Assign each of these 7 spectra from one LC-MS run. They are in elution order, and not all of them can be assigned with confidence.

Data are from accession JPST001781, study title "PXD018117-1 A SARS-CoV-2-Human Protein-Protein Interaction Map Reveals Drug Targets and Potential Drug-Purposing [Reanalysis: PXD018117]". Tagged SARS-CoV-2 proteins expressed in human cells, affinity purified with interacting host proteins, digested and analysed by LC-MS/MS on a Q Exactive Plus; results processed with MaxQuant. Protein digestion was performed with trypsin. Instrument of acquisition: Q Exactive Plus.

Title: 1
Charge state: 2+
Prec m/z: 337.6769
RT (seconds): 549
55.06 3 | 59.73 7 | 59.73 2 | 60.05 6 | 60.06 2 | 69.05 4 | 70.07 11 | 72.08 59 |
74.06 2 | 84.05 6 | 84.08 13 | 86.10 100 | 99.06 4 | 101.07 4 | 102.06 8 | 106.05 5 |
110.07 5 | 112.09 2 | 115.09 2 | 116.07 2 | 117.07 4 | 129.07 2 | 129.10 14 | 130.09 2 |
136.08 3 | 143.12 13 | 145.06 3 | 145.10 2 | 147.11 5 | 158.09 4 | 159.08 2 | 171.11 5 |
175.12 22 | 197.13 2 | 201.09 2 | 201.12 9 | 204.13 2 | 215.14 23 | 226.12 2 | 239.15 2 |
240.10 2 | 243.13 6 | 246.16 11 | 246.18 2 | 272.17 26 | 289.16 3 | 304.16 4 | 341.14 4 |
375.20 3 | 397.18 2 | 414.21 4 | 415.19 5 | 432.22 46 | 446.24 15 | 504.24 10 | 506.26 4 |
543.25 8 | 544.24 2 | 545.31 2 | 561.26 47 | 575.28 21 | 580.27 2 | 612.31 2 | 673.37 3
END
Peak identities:
  72.08 immonium V
  84.08 immonium K-NH3
  129.10 y1-H2O
  130.09 y1-NH3
  143.12 a2
  147.11 y1
  171.11 b2
  204.13 y2
  504.24 y5
  575.28 y6
Assignment: VADANGK [possible]
Measured neutral mass: 673.339 Da

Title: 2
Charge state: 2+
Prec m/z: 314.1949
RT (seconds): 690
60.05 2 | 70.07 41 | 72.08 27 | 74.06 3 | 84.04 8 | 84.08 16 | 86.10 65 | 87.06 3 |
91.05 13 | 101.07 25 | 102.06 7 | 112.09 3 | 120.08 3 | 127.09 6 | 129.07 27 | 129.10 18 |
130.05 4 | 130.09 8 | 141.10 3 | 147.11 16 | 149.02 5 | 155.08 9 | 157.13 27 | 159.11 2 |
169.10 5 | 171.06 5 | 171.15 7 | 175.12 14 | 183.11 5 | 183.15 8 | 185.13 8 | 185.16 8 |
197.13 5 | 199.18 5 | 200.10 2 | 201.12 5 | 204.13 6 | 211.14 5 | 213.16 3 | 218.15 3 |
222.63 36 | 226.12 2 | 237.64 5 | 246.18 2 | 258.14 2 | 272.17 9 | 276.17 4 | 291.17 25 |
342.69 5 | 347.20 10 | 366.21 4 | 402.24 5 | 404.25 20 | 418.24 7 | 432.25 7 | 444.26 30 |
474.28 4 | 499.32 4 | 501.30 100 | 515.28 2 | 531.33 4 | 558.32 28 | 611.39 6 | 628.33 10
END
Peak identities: -
Assignment: unidentified
Measured neutral mass: 626.375 Da

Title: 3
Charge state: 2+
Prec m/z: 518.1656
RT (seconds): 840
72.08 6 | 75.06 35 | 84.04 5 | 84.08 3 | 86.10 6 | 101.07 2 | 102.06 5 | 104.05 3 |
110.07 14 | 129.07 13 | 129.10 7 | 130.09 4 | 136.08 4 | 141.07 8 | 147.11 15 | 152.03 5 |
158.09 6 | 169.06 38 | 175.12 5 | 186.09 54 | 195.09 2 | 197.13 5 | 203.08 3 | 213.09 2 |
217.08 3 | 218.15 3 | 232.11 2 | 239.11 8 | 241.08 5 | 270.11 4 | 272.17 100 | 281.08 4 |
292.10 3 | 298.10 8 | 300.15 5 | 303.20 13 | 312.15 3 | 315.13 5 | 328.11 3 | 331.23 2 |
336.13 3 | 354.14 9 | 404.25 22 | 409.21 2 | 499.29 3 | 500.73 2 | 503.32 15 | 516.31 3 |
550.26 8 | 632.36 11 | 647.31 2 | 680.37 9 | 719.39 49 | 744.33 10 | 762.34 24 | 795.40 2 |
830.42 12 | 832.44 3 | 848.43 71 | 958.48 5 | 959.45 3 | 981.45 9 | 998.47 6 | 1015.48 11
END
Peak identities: -
Assignment: unassigned
Measured neutral mass: 1034.317 Da

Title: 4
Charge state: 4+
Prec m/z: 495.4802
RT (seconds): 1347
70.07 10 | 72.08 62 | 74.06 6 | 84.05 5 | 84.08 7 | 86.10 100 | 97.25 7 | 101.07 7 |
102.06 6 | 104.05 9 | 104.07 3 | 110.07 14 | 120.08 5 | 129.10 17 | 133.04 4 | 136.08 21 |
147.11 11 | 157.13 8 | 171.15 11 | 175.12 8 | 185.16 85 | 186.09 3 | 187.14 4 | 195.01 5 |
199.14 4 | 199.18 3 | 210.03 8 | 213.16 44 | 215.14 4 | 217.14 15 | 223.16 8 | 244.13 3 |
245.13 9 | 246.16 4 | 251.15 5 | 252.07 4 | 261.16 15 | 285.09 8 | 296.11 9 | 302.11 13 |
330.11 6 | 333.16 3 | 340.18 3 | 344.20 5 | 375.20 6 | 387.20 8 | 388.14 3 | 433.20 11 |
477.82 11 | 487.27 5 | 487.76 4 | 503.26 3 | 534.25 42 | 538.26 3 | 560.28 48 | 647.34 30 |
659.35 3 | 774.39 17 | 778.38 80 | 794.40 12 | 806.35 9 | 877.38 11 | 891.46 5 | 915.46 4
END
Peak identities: -
Assignment: no reliable match
Measured neutral mass: 1977.892 Da

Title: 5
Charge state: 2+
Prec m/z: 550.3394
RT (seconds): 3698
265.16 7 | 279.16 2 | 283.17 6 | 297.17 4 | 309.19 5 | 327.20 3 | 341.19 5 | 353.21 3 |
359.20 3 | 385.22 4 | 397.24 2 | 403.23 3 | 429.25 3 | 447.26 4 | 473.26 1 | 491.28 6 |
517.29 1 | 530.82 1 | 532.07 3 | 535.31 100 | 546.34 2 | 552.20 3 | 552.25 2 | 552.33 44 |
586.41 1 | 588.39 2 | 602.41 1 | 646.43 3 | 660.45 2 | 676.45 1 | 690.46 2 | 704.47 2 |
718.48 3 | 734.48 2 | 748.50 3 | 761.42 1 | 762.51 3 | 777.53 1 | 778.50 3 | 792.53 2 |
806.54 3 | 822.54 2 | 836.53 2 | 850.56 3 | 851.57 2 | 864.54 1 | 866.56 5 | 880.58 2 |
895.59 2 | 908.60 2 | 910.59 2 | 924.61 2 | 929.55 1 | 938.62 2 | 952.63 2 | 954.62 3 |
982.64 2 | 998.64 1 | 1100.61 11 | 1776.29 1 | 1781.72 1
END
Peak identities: -
Assignment: no confident match
Measured neutral mass: 1098.664 Da

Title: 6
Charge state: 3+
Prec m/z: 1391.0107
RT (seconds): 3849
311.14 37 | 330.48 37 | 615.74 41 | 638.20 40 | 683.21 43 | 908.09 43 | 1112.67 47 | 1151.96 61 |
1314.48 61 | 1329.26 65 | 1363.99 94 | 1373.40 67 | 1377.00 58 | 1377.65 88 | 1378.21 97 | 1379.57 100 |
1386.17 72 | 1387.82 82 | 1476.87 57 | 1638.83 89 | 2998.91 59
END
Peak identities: -
Assignment: unknown
Measured neutral mass: 4170.010 Da

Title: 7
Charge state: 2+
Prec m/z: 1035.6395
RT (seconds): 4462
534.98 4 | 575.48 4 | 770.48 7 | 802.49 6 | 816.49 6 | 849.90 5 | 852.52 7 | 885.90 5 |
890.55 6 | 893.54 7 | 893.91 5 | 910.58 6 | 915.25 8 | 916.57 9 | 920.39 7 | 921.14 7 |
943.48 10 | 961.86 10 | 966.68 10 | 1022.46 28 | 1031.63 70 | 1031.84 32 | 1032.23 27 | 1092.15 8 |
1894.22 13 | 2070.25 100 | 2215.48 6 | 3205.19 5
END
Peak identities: -
Assignment: none found
Measured neutral mass: 2069.264 Da